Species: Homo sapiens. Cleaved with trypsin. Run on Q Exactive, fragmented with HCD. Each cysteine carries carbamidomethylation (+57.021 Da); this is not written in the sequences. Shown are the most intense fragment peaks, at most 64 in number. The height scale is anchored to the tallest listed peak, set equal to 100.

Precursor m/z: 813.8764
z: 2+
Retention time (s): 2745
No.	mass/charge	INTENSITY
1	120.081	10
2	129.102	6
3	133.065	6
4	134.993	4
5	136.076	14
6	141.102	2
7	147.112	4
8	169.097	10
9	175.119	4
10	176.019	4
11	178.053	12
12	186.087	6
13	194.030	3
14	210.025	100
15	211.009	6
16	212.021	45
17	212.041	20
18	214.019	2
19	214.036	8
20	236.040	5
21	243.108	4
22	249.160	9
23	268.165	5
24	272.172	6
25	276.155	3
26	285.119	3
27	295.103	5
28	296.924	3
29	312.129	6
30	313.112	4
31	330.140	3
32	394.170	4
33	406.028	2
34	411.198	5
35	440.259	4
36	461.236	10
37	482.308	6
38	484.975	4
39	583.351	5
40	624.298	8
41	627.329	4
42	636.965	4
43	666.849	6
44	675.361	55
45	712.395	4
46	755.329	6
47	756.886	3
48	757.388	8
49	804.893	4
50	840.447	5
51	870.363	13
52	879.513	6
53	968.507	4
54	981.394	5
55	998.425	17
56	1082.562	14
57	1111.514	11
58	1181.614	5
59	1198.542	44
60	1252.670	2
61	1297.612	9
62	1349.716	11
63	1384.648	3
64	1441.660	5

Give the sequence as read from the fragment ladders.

The neutral mass calculated from the precursor m/z 813.8764 and charge 2+ is 1625.738 Da.

With water plus a proton (19.018) as the starting point, the y ladder from the C-terminus reads:
y1 147.112: +128.094 = K
y2 276.155: +129.043 = E
y4 461.236: +185.081 = possibly A + N, or G + Q
y5 624.298: +163.062 = Y
y6 755.329: +131.031 = M
y7 870.363: +115.034 = D
y8 998.425: +128.062 = Q
y9 1111.514: +113.089 = L/I
y10 1198.542: +87.028 = S
y11 1297.612: +99.070 = V
y12 1384.648: +87.036 = S
y13 1441.660: +57.012 = G
From: last y ion; to: whole peptide (MH+); difference: 185.09 = possibly A + N, or G + Q

b series read N-terminus first; origin at a proton (1.007):
b2 186.087: +185.080 = possibly A + N, or G + Q
b3 243.108: +57.021 = G
b4 330.140: +87.032 = S
b? 757.388: +427.248 = unidentified residues

Sequence with mass gaps: {185.080}GSVSLQDMY{185.081}EK. Any L could be I.

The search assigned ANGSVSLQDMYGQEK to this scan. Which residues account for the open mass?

AN weighs 185.080, for the gap of 185.080.
GQ weighs 185.080, for the gap of 185.081.
Its calculated mass is 1625.736 Da, and the precursor gives 1625.738.

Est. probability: 99%
Identified fragments: 147.112 (y1+), 276.155 (y2+), 461.236 (y4+), 624.298 (y5+), 755.329 (y6+), 870.363 (y7+), 998.425 (y8+), 1111.514 (y9+), 1198.542 (y10+), 1297.612 (y11+), 1384.648 (y12+), 1441.660 (y13+), 186.087 (b2+), 243.108 (b3+), 330.140 (b4+), 757.388 (b8+), 129.102 (y1-H2O+), 981.394 (y8-NH3+), 312.129 (b4-H2O+), 313.112 (b4-NH3+), 411.198 (b5-H2O+), 136.076 (imm(Y))